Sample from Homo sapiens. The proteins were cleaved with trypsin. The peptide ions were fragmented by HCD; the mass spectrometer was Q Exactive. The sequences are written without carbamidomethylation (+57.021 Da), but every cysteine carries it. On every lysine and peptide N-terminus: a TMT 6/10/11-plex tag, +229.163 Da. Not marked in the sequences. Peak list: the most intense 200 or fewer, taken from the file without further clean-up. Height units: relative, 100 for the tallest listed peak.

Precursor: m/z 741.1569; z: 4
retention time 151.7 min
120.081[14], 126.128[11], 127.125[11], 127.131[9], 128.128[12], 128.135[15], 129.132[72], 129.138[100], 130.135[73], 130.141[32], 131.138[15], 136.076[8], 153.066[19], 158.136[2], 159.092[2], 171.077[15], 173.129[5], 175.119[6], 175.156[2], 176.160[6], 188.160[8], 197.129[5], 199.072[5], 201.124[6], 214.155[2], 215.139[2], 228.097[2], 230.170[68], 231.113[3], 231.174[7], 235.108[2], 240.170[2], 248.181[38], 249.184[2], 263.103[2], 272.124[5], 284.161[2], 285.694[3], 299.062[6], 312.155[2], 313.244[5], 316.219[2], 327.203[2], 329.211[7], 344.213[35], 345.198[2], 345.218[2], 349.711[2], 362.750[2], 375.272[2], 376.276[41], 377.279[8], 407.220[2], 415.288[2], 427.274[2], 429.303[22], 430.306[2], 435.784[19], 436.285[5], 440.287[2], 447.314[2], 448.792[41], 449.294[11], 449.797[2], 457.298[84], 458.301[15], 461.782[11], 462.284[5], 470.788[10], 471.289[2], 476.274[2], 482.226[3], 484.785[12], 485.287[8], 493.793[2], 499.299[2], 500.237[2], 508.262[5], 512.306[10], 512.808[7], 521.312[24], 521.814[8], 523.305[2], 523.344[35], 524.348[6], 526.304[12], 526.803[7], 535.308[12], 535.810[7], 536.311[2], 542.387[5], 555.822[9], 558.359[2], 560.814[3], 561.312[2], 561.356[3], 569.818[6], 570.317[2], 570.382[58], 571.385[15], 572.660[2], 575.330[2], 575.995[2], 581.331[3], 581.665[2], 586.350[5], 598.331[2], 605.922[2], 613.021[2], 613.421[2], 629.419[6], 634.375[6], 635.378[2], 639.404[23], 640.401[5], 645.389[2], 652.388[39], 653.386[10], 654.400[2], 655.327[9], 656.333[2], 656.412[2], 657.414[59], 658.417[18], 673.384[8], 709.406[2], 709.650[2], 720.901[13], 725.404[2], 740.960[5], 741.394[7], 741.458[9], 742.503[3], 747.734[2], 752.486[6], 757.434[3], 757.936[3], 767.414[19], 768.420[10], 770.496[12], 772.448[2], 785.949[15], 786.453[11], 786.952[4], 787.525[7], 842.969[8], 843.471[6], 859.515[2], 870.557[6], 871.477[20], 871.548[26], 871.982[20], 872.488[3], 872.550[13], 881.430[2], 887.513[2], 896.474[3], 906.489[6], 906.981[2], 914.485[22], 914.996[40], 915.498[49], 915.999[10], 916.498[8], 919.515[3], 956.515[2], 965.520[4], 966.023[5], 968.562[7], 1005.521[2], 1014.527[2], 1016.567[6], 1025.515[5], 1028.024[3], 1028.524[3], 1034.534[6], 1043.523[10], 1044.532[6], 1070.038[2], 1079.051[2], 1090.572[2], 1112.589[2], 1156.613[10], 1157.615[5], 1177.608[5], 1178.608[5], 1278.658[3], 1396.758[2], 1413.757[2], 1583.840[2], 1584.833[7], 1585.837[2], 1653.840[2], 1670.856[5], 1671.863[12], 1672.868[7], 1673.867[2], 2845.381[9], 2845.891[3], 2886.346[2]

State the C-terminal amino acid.
Lysine, K.

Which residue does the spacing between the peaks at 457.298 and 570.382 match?
That is a gap of 113.084, so it matches leucine or isoleucine (L/I) (residue mass 113.084).

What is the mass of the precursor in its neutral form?
2960.598 Da, the result of (m/z minus 1.00728) times 4.

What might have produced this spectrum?
NIISLM[Oxidation]DTSGNGKLEFDEFK [0.90]

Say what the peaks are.
376.276	y1
523.344	y2
652.388	y3
767.414	y4
914.485	y5
1043.523	y6
1156.613	y7
757.434	y8²⁺
785.949	y9²⁺
842.969	y10²⁺
871.477	y11²⁺
914.996	y12²⁺
965.520	y13²⁺
344.213	b1
457.298	b2
570.382	b3
657.414	b4
770.496	b5
634.375	y3-H2O
896.474	y5-H2O
1025.515	y6-H2O
906.489	y12-NH3²⁺
956.515	y13-H2O²⁺
1014.527	y14-NH3²⁺
639.404	b4-H2O
752.486	b5-H2O
968.562	b7-CH4SO
316.219	a1
429.303	a2
542.387	a3
629.419	a4
742.503	a5
173.129	internal IS-CO
201.124	internal IS
235.108	internal FD-CO
263.103	internal FD
415.288	internal GK
586.350	internal GNGK
120.081	imm. F
230.170	tag ion
126.128	reporter
127.125	reporter
127.131	reporter
128.128	reporter
128.135	reporter
129.132	reporter
129.138	reporter
130.135	reporter
130.141	reporter
131.138	reporter
231.174	tag ion 13C
345.218	b1 13C
377.279	y1 13C
430.306	a2 13C
458.301	b2 13C
524.348	y2 13C
571.385	b3 13C
635.378	y3-H2O 13C
653.386	y3 13C
658.417	b4 13C
757.936	y8²⁺ 13C
768.420	y4 13C
786.453	y9²⁺ 13C
786.952	y9²⁺ 13C2
843.471	y10²⁺ 13C
871.982	y11²⁺ 13C
872.488	y11²⁺ 13C2
915.498	y12²⁺ 13C
915.999	y12²⁺ 13C2
916.498	y12²⁺ 13C3
966.023	y13²⁺ 13C
1044.532	y6 13C
1157.615	y7 13C

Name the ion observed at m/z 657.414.
That's b4 at m/z 657.414, in other words the first 4 residues (NIIS), charge 1+.

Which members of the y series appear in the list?
y1, y2, y3, y4, y5, y6, y7, y8, y9, y10, y11, y12 and y13.

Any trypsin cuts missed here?
Missed after K13; count 1.

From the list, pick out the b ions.
b1, b2, b3, b4 and b5.